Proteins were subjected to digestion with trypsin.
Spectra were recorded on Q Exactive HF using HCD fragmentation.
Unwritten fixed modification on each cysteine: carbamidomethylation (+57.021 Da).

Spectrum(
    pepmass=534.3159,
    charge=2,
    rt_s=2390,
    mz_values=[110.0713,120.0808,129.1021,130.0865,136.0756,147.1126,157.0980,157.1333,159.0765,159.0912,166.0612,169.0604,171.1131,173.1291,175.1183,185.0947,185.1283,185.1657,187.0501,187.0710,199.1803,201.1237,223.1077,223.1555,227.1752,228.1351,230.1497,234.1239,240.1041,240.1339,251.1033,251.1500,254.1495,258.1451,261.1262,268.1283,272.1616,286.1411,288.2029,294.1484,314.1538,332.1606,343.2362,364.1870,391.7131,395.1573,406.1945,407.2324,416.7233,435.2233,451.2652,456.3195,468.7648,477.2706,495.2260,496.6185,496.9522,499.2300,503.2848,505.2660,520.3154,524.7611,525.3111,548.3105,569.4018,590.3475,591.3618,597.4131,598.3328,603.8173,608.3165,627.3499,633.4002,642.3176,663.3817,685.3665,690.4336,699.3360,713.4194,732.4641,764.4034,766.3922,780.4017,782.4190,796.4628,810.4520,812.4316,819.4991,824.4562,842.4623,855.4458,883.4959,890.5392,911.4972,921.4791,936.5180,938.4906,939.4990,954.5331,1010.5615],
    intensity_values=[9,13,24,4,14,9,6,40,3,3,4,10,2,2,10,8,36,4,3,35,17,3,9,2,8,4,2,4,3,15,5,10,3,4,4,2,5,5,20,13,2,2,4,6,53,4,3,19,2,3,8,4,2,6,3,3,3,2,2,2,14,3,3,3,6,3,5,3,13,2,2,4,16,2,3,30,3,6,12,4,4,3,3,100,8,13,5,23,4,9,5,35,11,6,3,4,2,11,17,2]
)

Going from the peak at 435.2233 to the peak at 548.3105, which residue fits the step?
Delta = 113.0872; match: leucine or isoleucine (L/I) (residue mass 113.0841).

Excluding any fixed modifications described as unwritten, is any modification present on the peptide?
Yes. What should be reported: oxidation on M8.

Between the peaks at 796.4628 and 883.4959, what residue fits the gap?
Gap of 87.0331 observed, consistent with residue mass 87.0320 for serine (S).

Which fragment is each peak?
147.1126 (y(1)) | 294.1484 (y(2)) | 407.2324 (y(3)) | 520.3154 (y(4)) | 633.4002 (y(5)) | 796.4628 (y(6)) | 883.4959 (y(7)) | 954.5331 (y(8)) | 185.1283 (b(2)) | 272.1616 (b(3)) | 435.2233 (b(4)) | 548.3105 (b(5)) | 129.1021 (y(1)-H2O) | 130.0865 (y(1)-NH3) | 230.1497 (y(2)-CH4SO) | 343.2362 (y(3)-CH4SO) | 456.3195 (y(4)-CH4SO) | 503.2848 (y(4)-NH3) | 569.4018 (y(5)-CH4SO) | 732.4641 (y(6)-CH4SO) | 819.4991 (y(7)-CH4SO) | 890.5392 (y(8)-CH4SO) | 936.5180 (y(8)-H2O) | 468.7648 (y(8)-H2O++) | 254.1495 (b(3)-H2O) | 157.1333 (a(2)) | 525.3111 (parent-H2O++) | 364.1870 (internal SYL) | 477.2706 (internal SYLI) | 136.0756 (immonium Y)

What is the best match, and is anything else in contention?
IASYLILM[+15.9949]K
Match confidence: very likely
Likely also present: EGVPSFYIR [z=2] - 175.1183 (y(1)) | 187.0710 (b(2)) | 286.1411 (b(3)) | 288.2029 (y(2)) | 451.2652 (y(3)) | 598.3328 (y(4)) | 685.3665 (y(5)) | 782.4190 (y(6))